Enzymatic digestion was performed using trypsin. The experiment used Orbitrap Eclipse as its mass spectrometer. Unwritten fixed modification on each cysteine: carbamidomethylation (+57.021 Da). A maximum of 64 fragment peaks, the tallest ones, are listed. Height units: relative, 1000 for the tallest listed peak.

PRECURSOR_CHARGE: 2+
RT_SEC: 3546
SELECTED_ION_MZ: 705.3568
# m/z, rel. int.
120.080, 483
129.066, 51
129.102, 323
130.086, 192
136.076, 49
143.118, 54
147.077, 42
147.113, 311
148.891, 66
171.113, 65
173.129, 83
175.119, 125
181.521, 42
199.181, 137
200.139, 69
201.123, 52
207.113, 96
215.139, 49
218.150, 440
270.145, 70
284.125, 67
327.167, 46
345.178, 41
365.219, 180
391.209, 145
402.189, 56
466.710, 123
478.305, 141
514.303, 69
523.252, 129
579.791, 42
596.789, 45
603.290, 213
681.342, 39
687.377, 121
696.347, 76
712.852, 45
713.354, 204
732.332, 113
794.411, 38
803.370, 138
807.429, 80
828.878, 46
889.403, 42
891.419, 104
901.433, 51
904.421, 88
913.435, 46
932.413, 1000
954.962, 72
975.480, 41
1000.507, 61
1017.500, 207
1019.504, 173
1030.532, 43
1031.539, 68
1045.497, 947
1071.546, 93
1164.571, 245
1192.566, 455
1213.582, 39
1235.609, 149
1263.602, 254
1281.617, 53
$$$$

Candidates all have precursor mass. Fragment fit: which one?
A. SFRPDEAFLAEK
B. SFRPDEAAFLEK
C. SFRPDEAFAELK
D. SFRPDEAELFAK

Best fit: D
b and y ions with a match: 9 for A, 9 for B, 9 for C and 18 for D.

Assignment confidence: 99%
Peaks accounted for: [(120.080, "imm(F)"), (129.102, "y1-H2O"), (130.086, "y1-NH3"), (147.113, "y1"), (200.139, "y2-H2O"), (201.123, "y2-NH3"), (207.113, "a2"), (218.150, "y2"), (365.219, "y3"), (391.209, "b3"), (402.189, "b7^2"), (466.710, "b8^2"), (478.305, "y4"), (523.252, "b9^2"), (579.791, "y10-NH3^2"), (596.789, "b10^2"), (603.290, "b5"), (696.347, "precursor-H2O^2"), (732.332, "b6"), (803.370, "b7"), (807.429, "y7"), (904.421, "a8"), (932.413, "b8"), (1017.500, "a9"), (1019.504, "y9"), (1045.497, "b9"), (1164.571, "a10"), (1192.566, "b10"), (1235.609, "a11"), (1263.602, "b11")]